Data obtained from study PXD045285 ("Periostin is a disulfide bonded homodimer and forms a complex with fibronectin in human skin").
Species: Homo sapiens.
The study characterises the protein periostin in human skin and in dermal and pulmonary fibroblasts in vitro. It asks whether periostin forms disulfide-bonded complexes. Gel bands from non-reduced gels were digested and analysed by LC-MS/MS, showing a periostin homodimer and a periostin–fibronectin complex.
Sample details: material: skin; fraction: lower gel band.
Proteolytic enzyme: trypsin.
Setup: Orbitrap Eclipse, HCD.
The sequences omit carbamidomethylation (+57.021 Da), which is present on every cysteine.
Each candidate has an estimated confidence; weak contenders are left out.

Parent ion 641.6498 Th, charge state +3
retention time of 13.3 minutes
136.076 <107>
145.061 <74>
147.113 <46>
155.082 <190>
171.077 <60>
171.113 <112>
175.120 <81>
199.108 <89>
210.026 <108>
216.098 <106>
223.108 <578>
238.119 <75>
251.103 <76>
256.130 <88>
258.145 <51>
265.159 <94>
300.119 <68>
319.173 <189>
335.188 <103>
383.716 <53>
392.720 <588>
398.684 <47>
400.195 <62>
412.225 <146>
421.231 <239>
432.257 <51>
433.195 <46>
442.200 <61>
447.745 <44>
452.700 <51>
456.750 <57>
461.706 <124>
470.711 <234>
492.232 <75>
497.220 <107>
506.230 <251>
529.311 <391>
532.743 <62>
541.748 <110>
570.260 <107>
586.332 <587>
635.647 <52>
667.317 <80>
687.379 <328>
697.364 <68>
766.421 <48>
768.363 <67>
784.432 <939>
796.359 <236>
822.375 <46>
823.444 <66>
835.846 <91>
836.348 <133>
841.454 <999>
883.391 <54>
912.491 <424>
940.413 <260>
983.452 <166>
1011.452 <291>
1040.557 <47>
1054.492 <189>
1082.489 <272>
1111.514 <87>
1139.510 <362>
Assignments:
145.061	int. SG
155.082	int. GP
171.077	int. P[+15.9949]G
171.113	int. IG
175.120	y1
199.108	int. PT
216.098	int. SGA
238.119	int. GPT-18
256.130	int. GPT
258.145	int. IGS
265.159	y5(2+)
300.119	int. P[+15.9949]GE
319.173	y3
335.188	y7-18(2+)
383.716	y8-18(2+)
392.720	y8(2+)
398.684	b8(2+)
400.195	b4
412.225	y9-18(2+)
421.231	y9(2+)
432.257	y4
433.195	b9-18(2+)
442.200	b9(2+)
447.745	y10-18(2+)
456.750	y10(2+)
461.706	b10-18(2+)
470.711	b10(2+)
497.220	b11-18(2+)
506.230	b11(2+)
529.311	y5
532.743	b12-18(2+)
541.748	b12(2+)
570.260	b13(2+)
586.332	y6
635.647	p-18(3+)
667.317	b7
687.379	y7
766.421	y8-18
768.363	a8
784.432	y8
796.359	b8
823.444	y9-18
841.454	y9
883.391	b9
912.491	y10
940.413	b10
983.452	a11
1011.452	b11
1040.557	y12
1054.492	a12
1082.489	b12
1111.514	a13
1139.510	b13
Proposed sequence: GERGPP[+15.9949]GESGAAGPTGPIGSR, probability 0.70
Precursor neutral mass: 1921.928 Da